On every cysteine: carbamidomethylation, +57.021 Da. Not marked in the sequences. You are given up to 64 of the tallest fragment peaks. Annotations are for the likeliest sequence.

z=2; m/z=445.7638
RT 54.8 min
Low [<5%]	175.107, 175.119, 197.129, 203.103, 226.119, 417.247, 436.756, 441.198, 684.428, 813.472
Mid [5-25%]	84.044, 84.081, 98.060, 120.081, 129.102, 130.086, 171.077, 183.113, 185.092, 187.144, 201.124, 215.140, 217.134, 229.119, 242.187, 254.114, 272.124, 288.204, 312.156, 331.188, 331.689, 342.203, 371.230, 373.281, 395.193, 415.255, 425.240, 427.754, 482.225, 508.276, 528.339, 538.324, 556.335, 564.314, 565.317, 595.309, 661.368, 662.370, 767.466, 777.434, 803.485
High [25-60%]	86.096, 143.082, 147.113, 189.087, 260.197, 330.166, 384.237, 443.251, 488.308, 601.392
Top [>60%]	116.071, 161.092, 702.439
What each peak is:
147.113,y1
260.197,y2
373.281,y3
488.308,y4
601.392,y5
702.439,y6
803.485,y7
189.087,b2
129.102,y1-H2O
130.086,y1-NH3
242.187,y2-H2O
684.428,y6-H2O
171.077,b2-H2O
272.124,b3-H2O
161.092,a2
436.756,precursor-H2O 2+
175.107,internal-TT-CO
185.092,internal-TT-H2O
187.144,internal-TL-CO
197.129,internal-TL-H2O
201.124,internal-LD-CO
203.103,internal-TT
215.140,internal-TL
229.119,internal-LD
312.156,internal-TLD-H2O
330.166,internal-TLD
342.203,internal-LDL
443.251,internal-TLDL
84.081,imm. K-NH3
86.096,imm. L/I
Proposed peptides: {"STTLDLLK": 0.99}
Chemical formula: C39H71N9O14
Calculated monoisotopic mass: 889.5120 Da
Cleavages seen: 7 of 7
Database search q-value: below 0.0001
Species: Toxoplasma gondii
Order taken from the database: none

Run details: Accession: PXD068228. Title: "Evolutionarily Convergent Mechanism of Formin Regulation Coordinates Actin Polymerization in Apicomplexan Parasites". Origin (species): Toxoplasma gondii ME49. Sample details: strain: ME49; extract: in-gel tryptic digest. Protease: trypsin. The measurements were made on Orbitrap Eclipse.